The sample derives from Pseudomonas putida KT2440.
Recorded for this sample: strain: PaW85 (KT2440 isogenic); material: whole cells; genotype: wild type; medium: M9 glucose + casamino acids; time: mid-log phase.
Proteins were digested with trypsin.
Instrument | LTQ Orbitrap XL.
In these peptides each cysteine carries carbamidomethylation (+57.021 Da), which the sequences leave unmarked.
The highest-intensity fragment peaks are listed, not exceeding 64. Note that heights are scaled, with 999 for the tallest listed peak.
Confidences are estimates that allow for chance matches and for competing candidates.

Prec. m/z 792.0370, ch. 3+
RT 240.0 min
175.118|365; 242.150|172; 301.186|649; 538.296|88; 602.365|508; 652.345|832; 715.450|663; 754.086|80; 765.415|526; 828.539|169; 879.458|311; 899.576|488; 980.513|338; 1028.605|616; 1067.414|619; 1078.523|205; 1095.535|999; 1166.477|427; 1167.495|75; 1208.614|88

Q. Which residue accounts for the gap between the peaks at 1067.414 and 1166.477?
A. That is a gap of 99.063, so it matches valine (V) (residue mass 99.068).

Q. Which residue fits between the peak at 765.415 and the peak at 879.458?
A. Gap 114.043: asparagine (N), residue mass 114.043.

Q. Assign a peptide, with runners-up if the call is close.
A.
1. MKDDEWFDVIDTNLNSLYR	99%

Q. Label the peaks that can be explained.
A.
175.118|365 y1; 242.150|172 ?; 301.186|649 ?; 538.296|88 y4; 602.365|508 ?; 652.345|832 y5; 715.450|663 ?; 754.086|80 ?; 765.415|526 y6; 828.539|169 ?; 879.458|311 y7; 899.576|488 ?; 980.513|338 y8; 1028.605|616 ?; 1067.414|619 b8; 1078.523|205 y9-NH3; 1095.535|999 y9; 1166.477|427 b9; 1167.495|75 ?; 1208.614|88 y10